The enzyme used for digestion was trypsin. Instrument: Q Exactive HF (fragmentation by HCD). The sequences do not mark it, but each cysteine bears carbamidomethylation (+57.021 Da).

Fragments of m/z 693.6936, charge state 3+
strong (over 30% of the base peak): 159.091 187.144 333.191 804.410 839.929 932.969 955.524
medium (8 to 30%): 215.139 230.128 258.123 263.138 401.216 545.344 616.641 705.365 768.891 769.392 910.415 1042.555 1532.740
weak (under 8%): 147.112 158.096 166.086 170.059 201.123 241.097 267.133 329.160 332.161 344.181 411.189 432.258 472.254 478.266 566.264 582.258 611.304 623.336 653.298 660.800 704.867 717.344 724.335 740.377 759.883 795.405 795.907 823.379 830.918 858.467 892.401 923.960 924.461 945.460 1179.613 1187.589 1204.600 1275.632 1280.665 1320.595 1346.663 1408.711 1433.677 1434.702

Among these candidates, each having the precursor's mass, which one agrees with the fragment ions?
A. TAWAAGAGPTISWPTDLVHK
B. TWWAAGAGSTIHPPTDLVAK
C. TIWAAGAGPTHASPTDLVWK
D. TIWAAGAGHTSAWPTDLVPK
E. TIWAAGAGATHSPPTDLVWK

Choice E, TIWAAGAGATHSPPTDLVWK.

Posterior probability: 99%
Marked peaks: 147.112 = y(1) +K; 333.191 = y(2) +W; 432.258 = y(3) +V; 545.344 = y(4) +L; 858.467 = y(7) +PTD; 955.524 = y(8) +P; 478.266 = y(8) 2+; 1042.555 = y(9) +S; 1179.613 = y(10) +H; 1280.665 = y(11) +T; 1408.711 = y(13) +GA; 704.867 = y(13) 2+; 740.377 = y(14) 2+ +A; 768.891 = y(15) 2+ +G; 804.410 = y(16) 2+ +A; 839.929 = y(17) 2+ +A; 932.969 = y(18) 2+ +W; 215.139 = b(2) +TI; 401.216 = b(3) +W; 472.254 = b(4) +A; 611.304 = b(13) 2+; 759.883 = y(15)-H2O 2+; 795.405 = y(16)-H2O 2+; 795.907 = y(16)-NH3 2+; 830.918 = y(17)-H2O 2+; 923.960 = y(18)-H2O 2+; 924.461 = y(18)-NH3 2+; 187.144 = a(2); 230.128 = int. WA-CO; 258.123 = int. WA; 329.160 = int. WAA; 411.189 = int. PPTD; 623.336 = int. PPTDLV; 159.091 = Imm-W; 705.365 = y(13) 2+ M+1; 769.392 = y(15) 2+ M+1